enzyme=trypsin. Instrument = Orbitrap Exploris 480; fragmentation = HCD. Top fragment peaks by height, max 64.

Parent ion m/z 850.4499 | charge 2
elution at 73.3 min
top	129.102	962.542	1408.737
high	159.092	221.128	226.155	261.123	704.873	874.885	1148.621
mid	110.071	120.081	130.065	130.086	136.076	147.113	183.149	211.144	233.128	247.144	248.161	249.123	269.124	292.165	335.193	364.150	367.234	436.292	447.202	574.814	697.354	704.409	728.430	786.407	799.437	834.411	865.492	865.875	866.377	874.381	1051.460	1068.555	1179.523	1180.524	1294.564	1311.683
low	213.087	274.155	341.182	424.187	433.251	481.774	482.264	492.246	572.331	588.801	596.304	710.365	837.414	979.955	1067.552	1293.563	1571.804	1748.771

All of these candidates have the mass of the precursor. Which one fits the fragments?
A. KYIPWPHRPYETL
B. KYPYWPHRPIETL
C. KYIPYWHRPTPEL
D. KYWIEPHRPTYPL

Option: B; peptide: KYPYWPHRPIETL.

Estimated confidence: firm
Peak labels: 572.331 is y5, 728.430 is y6, 865.492 is y7, 433.251 is y7++, 962.542 is y8, 481.774 is y8++, 1148.621 is y9, 574.814 is y9++, 1311.683 is y10, 1408.737 is y11, 704.873 is y11++, 1571.804 is y12, 786.407 is y12++, 292.165 is b2, 274.155 is b2-H2O, 183.149 is internal PI-CO, 211.144 is internal PI, 233.128 is internal YP-CO, 261.123 is internal YP, 424.187 is internal YPY, 447.202 is internal PYW, 837.414 is internal PYWPHR, 110.071 is Imm-H, 136.076 is Imm-Y, 159.092 is Imm-W